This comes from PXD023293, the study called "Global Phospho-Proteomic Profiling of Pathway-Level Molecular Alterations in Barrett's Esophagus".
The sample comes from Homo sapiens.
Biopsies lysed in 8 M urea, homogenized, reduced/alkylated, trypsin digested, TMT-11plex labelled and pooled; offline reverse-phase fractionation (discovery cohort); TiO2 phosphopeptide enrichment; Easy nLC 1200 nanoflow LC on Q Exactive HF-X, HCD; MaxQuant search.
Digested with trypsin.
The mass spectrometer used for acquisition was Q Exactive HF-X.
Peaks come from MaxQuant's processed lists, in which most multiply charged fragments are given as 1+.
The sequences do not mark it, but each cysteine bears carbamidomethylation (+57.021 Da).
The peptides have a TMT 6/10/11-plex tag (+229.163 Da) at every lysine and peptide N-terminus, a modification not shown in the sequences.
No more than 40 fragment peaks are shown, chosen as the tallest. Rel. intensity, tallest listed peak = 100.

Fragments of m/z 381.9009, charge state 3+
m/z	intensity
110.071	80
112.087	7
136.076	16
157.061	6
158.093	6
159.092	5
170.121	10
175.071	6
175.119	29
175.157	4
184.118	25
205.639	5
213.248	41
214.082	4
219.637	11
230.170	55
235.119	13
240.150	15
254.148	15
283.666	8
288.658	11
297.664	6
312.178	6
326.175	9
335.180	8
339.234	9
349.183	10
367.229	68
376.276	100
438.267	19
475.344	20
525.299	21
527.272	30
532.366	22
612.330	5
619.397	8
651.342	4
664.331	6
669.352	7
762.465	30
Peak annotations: 110.071: imm H, 157.061: int(SS-H2O), 175.071: int(SS), 184.118: b1++, 219.637: b2++, 230.170: whole tag, 254.148: b3-H2O++, 297.664: b4-H2O++, 326.175: b5-H2O++, 335.180: b5++, 339.234: a1, 367.229: b1, 376.276: y1, 438.267: b2, 475.344: y2, 525.299: b3, 532.366: y3, 612.330: b4, 619.397: y4, 651.342: b5-H2O, 669.352: b5
Match: HASSGVK
Reliability: 99%
Formula: C44[13C]8H88N12[15N]2O14
Precursor mass error: -0.4 ppm
Share of listed intensity explained: 66%
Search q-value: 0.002
Precursor neutral mass: 1142.681 Da
Order not fixed by the main ion series: none